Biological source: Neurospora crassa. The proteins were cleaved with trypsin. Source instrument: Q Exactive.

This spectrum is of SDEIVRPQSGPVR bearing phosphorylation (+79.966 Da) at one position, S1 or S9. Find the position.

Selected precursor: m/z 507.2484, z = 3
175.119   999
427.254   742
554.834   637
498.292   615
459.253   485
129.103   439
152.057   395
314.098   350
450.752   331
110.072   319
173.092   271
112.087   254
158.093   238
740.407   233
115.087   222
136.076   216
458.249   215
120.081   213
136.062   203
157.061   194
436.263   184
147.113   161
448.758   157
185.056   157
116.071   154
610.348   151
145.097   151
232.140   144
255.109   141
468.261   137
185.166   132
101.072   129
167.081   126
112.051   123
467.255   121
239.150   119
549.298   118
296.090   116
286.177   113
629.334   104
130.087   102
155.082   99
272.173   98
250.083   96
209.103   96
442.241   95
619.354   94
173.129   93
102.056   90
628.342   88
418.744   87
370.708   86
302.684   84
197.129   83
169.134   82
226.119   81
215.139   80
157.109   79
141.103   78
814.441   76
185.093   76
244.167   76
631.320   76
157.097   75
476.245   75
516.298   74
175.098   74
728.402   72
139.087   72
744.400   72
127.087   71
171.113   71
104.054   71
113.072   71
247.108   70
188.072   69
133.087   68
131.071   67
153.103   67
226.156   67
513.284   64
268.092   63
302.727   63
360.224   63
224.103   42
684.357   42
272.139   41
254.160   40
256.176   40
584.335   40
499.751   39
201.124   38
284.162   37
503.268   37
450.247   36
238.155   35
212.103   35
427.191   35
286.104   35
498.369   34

y9 2+ at 498.292, y10 2+ at 554.834 and y7 at 740.407 can be matched with the modification on S1, but not with it on S9. S[Phospho]DEIVRPQSGPVR, modified at S1.

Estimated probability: 99%
Annotation:
101.072,imm(Q)
102.056,imm(E)
112.087,imm(R-NH3)
157.109,y1-H2O
158.093,y1-NH3
175.119,y1
185.056,b2-H3PO4
256.176,y2-H2O
314.098,b3-H3PO4
370.708,y7 2+
448.758,y8 2+
498.292,y9 2+
554.834,y10 2+
610.348,y11-H2O 2+
619.354,y11 2+
740.407,y7